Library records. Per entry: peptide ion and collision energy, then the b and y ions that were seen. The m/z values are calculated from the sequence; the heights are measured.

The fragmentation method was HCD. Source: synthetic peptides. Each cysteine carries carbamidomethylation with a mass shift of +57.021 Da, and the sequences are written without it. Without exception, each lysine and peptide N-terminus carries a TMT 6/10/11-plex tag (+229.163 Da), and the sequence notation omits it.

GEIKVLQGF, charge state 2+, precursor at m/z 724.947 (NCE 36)
166.09	6	y1+
223.11	2	y2+
287.19	9	b1+
351.17	4	y3+
416.23	38	b2+
443.79	55	b4++
493.33	92	b5++
529.32	22	b3+
549.87	100	b6++
613.90	94	b7++
642.41	29	b8++
886.58	14	b4+
920.58	11	y6+
985.64	10	b5+
1033.66	7	y7+
1098.73	6	b6+
1162.70	3	y8+

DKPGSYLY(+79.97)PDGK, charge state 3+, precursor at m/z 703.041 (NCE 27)
323.19	9	y4++
345.20	17	b1+
351.73	19	b2++
376.28	5	y1+
400.26	2	b3++
428.77	3	b4++
433.30	39	y2+
444.71	2	y5++
472.28	11	b5++
501.25	4	y6++
548.32	4	y3+
553.82	36	b6++
610.36	33	b7++
645.38	61	y4+
731.87	100	b8++
837.91	38	b10++
881.96	14	y11++
888.41	9	y5+
1001.49	9	y6+
1164.55	2	y7+
1405.66	2	y10+
1462.74	2	b8+

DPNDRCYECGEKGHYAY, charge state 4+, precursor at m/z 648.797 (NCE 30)
182.08	10	y1+
253.12	8	y2+
345.20	48	b1+
414.21	4	b5++
416.18	3	y3+
484.26	2	y6++
494.23	2	b6++
553.24	3	y4+
575.76	6	b7++
610.26	2	y5+
640.28	15	b8++
641.29	6	y13+++
657.31	8	y9++
661.64	28	b12+++
671.32	13	b4+
680.65	93	b13+++
720.30	7	b9++
726.34	100	b14+++
748.81	4	b10++
750.00	19	y16+++
780.69	6	b15+++
804.37	2	b16+++
813.33	9	b11++

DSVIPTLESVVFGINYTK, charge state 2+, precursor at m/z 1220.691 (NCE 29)
345.20	8	b1+
376.28	10	y1+
432.23	7	b2+
477.32	8	y2+
531.30	39	b3+
640.39	6	y3+
644.38	100	b4+
741.43	2	b5+
754.43	16	y4+
842.48	6	b6+
867.51	3	y5+
899.00	2	y14++
924.54	16	y6+
955.57	8	b7+
1071.60	22	y7+
1084.61	11	b8+
1170.67	16	y8+
1171.64	10	b9+
1269.74	5	y9+
1270.71	9	b10+
1356.77	13	y10+
1369.78	12	b11+
1485.82	10	y11+
1516.85	5	b12+
1573.87	3	b13+
1598.90	4	y12+
1686.95	5	b14+
1699.95	2	y13+
1797.00	61	y14+
1800.99	1	b15+
1910.08	6	y15+

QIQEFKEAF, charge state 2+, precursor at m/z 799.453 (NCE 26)
358.23	33	b1+
471.31	24	b2+
599.37	17	b3+
616.87	25	b6++
681.40	70	b7++
716.91	100	b8++
723.42	11	y4+
728.41	24	b4+
870.49	27	y5+
875.48	11	b5+
999.53	16	y6+
1127.59	39	y7+
1240.68	48	y8+

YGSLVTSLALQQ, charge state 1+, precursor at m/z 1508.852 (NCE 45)
393.23	32	b1+
450.26	34	b2+
537.29	100	b3+
650.37	40	b4+
749.44	21	b5+
850.49	8	b6+
937.52	5	b7+

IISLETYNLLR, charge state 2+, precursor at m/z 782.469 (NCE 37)
175.12	66	y1+
288.20	8	y2+
343.25	100	b1+
401.29	5	y3+
456.34	32	b2+
543.37	23	b3+
656.45	19	b4+
678.39	8	y5+
779.44	26	y6+
785.50	38	b5+
886.54	35	b6+
908.48	11	y7+
1021.57	15	y8+
1049.61	13	b7+
1108.60	62	y9+
1163.65	24	b8+
1221.68	78	y10+
1276.73	11	b9+

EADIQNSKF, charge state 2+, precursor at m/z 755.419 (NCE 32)
359.21	34	b1+
430.25	13	b2+
523.34	12	y2+
545.28	100	b3+
610.38	19	y3+
658.36	23	b4+
672.88	35	b8++
724.42	31	y4+
786.42	24	b5+
852.48	25	y5+
900.46	18	b6+
965.56	51	y6+
987.49	12	b7+
1080.59	15	y7+
1151.63	25	y8+

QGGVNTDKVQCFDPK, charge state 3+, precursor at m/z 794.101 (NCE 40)
358.23	7	b1+
376.28	11	y1+
415.25	2	b2+
472.27	4	b3+
473.33	100	y2+
571.34	4	b4+
588.36	3	y3+
629.86	4	b8++
679.40	2	b9++
685.38	3	b5+
735.42	2	y4+
740.42	2	y8++
743.42	2	b10++
786.43	1	b6+
823.44	1	b11++
895.45	2	y5+
901.46	11	b7+
954.49	6	b13++
1023.51	1	y6+
1122.58	1	y7+